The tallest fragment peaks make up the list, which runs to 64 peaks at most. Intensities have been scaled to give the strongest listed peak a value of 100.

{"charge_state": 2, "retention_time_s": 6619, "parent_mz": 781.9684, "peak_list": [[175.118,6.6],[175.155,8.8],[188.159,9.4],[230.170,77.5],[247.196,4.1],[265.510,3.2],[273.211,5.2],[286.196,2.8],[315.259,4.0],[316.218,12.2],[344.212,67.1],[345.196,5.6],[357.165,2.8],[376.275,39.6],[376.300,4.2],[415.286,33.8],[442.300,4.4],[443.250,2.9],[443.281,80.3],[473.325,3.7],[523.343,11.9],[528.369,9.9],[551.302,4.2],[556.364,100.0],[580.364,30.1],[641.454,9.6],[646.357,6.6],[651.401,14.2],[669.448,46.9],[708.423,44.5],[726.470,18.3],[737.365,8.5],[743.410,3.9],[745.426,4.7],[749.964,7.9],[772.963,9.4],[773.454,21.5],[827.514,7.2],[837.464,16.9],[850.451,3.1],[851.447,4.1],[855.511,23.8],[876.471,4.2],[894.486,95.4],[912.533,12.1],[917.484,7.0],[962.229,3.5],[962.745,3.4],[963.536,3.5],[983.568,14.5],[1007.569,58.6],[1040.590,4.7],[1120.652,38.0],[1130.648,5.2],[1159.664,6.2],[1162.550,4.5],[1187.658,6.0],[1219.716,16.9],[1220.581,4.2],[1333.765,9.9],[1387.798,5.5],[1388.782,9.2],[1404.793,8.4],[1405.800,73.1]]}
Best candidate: (tmt)-NVLIGEGAGFK(tmt)
Reliability: confident, 99%
Chemical formula: C66[13C]8H121N15[15N]2O19 | Calculated monoisotopic mass: 1561.9234 Da | Mass error: -0.7 ppm | Intensity explained: 79% | Bond coverage: 10 of 10 | Protein match: Medium-chain specific acyl-CoA dehydrogenase, mitochondrial (ALDH1A3, A0ABI7Y1A1) | Protein's organism: Felis catus | Termini: one end was not made by the enzyme
Ion assignments:
y1 376.275
y2 523.343
y3 580.364
y4 651.401
y5 708.423
y6 837.464
y7 894.486
y8 1007.569
y9 1120.652
y10 1219.716
b1 344.212
b2 443.281
b3 556.364
b4 669.448
b5 726.470
b6 855.511
b7 912.533
b8 983.568
b9 1040.590
b10 1187.658
y7-H2O 876.471
a1 316.218
a2 415.286
a3 528.369
a4 641.454
a6 827.514
a10 1159.664
precursor-H2O++ 772.963
precursor-NH3++ 773.454
tag ion 230.170

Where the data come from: The sample was prepared from Felis catus. The sample: material: kidney cortex. The digestion used trypsin. Acquisition was done on Orbitrap Fusion Lumos.